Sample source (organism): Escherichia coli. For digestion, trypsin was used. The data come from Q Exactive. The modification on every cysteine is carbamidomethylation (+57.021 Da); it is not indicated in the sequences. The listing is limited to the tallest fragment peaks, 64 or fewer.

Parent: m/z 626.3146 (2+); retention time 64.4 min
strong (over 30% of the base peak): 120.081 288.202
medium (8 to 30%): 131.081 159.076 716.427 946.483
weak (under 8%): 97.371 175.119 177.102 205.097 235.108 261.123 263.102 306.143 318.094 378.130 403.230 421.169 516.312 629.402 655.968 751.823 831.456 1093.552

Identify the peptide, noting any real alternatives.
TGFN[Deamidated]DSLLDIR
ID confidence: 0.99

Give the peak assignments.
120.08 = imm F | 131.08 = a2 | 159.08 = b2 | 175.12 = y1 | 177.10 = int. GF-CO | 205.10 = int. GF | 235.11 = int. FN[Deamidated]-CO | 263.10 = int. FN[Deamidated] | 288.20 = y2 | 306.14 = b3 | 318.09 = int. N[Deamidated]DS | 378.13 = int. FN[Deamidated]D | 403.23 = y3 | 421.17 = b4 | 516.31 = y4 | 629.40 = y5 | 716.43 = y6 | 831.46 = y7 | 946.48 = y8 | 1093.55 = y9